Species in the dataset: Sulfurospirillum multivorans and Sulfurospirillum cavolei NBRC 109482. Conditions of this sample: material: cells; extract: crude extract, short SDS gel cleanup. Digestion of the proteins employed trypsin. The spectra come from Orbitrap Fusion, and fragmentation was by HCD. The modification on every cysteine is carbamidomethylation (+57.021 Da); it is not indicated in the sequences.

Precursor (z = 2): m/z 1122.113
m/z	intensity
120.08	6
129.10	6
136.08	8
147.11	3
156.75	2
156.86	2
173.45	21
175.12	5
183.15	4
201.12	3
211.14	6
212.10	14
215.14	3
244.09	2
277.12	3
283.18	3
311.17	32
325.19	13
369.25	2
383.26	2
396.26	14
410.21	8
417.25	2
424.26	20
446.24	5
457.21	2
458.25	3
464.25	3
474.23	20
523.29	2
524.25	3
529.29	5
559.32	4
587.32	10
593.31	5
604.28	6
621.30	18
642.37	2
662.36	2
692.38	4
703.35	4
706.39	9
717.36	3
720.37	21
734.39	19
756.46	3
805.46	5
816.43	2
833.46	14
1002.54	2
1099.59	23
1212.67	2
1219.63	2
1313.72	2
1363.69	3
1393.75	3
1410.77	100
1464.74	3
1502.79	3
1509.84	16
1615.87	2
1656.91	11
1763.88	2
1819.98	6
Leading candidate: IPNVYFVPTIPALTNWLER - almost certain
Formula: C108H163N25O27
Calculated mass: 2242.2150 Da
Bond coverage: 13 of 18
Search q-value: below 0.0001
Protein match: S-adenosylmethionine-dependent methyltransferase (SMUL_1926, A0AA86APE9)
Precursor neutral mass: 2242.211 Da
Fragment matches: y1 175.12, y3 417.25, y5 717.36, y8 1002.54, y9 1099.59, y10 1212.67, y11 1313.72, y12 1410.77, y13 1509.84, y14 1656.91, y15 1819.98, b2 211.14, b3 325.19, b4 424.26, b5 587.32, b6 734.39, b7 833.46, y12-NH3 1393.75, b7-NH3 816.43, a2 183.15, a4 396.26, a5 559.32, a6 706.39, a7 805.46, internal PN 212.10, internal TI 215.14, internal PNV 311.17, internal VYF 410.21, internal PNVY 474.23, internal NVYF 524.25, internal PNVYF 621.30, internal PNVYFV 720.37, imm F 120.08, imm Y 136.08